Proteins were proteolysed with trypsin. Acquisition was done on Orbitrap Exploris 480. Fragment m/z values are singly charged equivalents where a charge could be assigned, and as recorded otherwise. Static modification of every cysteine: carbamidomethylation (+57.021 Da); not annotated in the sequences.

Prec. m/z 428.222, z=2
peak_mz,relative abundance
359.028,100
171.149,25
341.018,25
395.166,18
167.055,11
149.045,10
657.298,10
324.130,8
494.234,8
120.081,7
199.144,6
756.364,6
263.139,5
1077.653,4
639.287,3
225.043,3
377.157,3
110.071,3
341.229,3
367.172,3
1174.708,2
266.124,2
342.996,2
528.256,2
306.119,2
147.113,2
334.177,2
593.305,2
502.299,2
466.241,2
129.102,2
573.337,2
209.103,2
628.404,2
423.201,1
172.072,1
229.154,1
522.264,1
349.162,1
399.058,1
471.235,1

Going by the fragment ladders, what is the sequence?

In neutral form, the 2+ precursor at m/z 428.222 has a mass of 854.429 Da.

Take water plus a proton (19.018) as the start and read the y series from the C-terminus:
y2 263.139: +244.121 = possibly F + P, or L/I + M
y3 334.177: +71.038 = A
y4 471.235: +137.058 = H
y5 528.256: +57.021 = G
y6 657.298: +129.042 = E
y7 756.364: +99.066 = V
Between the last y ion and the whole peptide (MH+): 99.07 = V

b fragments, read from the N-terminus, starting with one proton (1.007):
b2 199.144: +198.137 = tentatively V + V
b 522.264: +323.120 = possibly H + W
b 593.305: +71.041 = A
What remains between the final b ion and the whole peptide (MH+, less water)? 244.12 = possibly F + P, or L/I + M

What the steps support is VVEGHA{244.121}; they leave the rest open.

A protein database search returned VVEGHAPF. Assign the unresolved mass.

The gap of 244.121 is PF, calculated 244.121.
Whole peptide: calculated 854.429 Da, measured 854.429.

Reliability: 0.99
Interpreted peaks:
263.139,y2+
334.177,y3+
471.235,y4+
528.256,y5+
657.298,y6+
756.364,y7+
199.144,b2+
522.264,b5+
593.305,b6+
639.287,y6-H2O+
171.149,a2+
266.124,int. GHA
306.119,int. EGH-H2O
324.130,int. EGH
395.166,int. EGHA
423.201,int. VEGH
110.071,imm(H)
120.081,imm(F)